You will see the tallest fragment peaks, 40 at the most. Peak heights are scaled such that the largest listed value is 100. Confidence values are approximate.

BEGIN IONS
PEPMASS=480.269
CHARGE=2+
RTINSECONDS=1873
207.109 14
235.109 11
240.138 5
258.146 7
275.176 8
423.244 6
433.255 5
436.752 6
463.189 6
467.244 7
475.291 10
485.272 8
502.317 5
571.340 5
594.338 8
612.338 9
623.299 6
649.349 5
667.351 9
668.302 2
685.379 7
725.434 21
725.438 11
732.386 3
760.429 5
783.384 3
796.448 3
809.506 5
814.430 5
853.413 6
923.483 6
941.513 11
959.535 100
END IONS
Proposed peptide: SFLHTVQK, 0.99
Modifications: none | Molecular formula: C44H70N12O12 | Theoretical neutral mass: 958.5236 Da | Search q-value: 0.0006 | Measured neutral mass: 958.523 Da | Order not shown by the fragments: T5-V6, Q7-K8
Fragment assignments: a2 at 207.109 | b2 at 235.109 | y2-NH3 at 258.146 | y2 at 275.176 | y7^2+ at 436.752 | b4-H2O at 467.244 | y4 at 475.291 | y5-H2O at 594.338 | y5 at 612.338 | b6-H2O at 667.351 | b6 at 685.379 | y6 at 725.434 | prec at 959.535

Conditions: The specimen is from Xenopus laevis. The study asks which chromatin-bound and nuclear proteins interact with Polo-like kinase 1 during unperturbed DNA replication in Xenopus egg extracts. Sperm nuclei replicated in extract for 15 or 60 minutes were cross-linked, their chromatin was sheared, and it was immunoprecipitated with anti-Plk1 or pre-immune control serum before shotgun proteomics. Formaldehyde cross-linked nuclei, sonication, immunoprecipitation with anti-Plk1 or pre-immune serum on protein A Sepharose, short SDS-PAGE, in-gel trypsin digestion; nanoRSLC C18 75 cm, 180 min gradient, TripleTOF 4600, DDA top 20 CID. The sample: material: chromatin immunoprecipitate from sperm nuclei replicated in egg extract; extract: formaldehyde cross-linked chromatin immunoprecipitation, in-gel tryptic digest. Protein digestion was performed with trypsin. MS/MS acquired on TripleTOF 4600.